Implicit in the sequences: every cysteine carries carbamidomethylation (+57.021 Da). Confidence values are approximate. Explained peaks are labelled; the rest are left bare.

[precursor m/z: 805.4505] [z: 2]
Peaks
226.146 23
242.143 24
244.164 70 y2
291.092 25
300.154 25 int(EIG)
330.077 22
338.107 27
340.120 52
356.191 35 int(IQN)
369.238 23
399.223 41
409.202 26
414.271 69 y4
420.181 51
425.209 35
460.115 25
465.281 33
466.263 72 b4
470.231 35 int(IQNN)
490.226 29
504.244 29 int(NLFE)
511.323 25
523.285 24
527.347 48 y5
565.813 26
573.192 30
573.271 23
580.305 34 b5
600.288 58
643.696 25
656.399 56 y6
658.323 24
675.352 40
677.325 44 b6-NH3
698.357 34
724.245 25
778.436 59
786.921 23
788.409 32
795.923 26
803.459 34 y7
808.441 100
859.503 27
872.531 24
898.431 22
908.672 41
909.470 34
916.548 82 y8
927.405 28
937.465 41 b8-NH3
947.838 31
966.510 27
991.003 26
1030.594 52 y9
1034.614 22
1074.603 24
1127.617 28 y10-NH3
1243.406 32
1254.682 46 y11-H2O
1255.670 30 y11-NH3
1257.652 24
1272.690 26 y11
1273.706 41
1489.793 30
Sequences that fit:
* [-17.0265]-QLIQNNLFEIGIPK, probability 99%
Modified residues: cyclisation to pyroglutamate on the N-terminus
Chemical formula: C75H120N18O21
Precursor mass error: -0.7 ppm
Bonds covered: 9 of 13
Protein: Anoctamin-1 (Ano1, Q8BHY3)
Organism: Mus musculus
Observed mass: 1608.886 Da
Residues whose order the peaks leave open: Q1-I3, G11-I12, P13-K14

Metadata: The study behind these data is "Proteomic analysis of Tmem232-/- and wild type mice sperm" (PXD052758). Taxonomy: Mus musculus. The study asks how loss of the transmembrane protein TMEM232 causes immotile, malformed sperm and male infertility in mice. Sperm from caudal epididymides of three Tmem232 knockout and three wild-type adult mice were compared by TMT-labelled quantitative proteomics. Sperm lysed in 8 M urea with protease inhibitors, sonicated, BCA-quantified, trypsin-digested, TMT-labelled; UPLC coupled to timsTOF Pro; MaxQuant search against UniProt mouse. Sample conditions: material: sperm from caudal epididymis; time: 8 weeks old; multiplexed genotypes: Tmem232 knockout and wild type. Proteolysis: trypsin. Instrument | timsTOF Pro. Charge deconvolution was applied to those fragments whose charge was readable.